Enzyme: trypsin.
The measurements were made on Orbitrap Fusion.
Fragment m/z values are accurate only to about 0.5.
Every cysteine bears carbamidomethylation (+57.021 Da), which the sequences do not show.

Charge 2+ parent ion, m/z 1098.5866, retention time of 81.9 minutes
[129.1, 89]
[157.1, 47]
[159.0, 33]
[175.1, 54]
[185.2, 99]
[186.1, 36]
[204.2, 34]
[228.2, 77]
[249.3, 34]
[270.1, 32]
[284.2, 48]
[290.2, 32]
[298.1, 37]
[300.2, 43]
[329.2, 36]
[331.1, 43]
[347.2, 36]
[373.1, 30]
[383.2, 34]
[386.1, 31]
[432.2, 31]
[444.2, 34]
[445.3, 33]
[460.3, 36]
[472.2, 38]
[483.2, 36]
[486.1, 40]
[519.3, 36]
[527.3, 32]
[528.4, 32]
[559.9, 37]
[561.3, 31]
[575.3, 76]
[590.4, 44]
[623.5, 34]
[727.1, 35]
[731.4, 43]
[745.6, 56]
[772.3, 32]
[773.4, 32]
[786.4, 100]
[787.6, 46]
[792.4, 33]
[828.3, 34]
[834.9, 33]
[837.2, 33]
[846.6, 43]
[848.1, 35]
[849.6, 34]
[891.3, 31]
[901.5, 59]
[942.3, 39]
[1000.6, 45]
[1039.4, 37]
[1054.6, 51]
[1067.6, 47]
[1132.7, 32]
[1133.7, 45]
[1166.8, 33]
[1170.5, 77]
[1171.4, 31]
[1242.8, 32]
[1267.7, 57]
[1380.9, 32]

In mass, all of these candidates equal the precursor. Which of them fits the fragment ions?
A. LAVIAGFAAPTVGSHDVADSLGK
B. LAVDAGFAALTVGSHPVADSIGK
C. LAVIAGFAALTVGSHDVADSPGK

Candidate B. How many b and y ions does each candidate match? 6 for A, 12 for B and 4 for C.

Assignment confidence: 99%
Peak labels: 204.2 y2, 519.3 y5, 590.4 y6, 786.4 y8, 1067.6 y11, 1166.8 y12, 1267.7 y13, 1380.9 y14, 185.2 b2, 284.2 b3, 527.3 b6, 745.6 b8, 129.1 y1-H2O, 157.1 a2, 787.6 y8 13C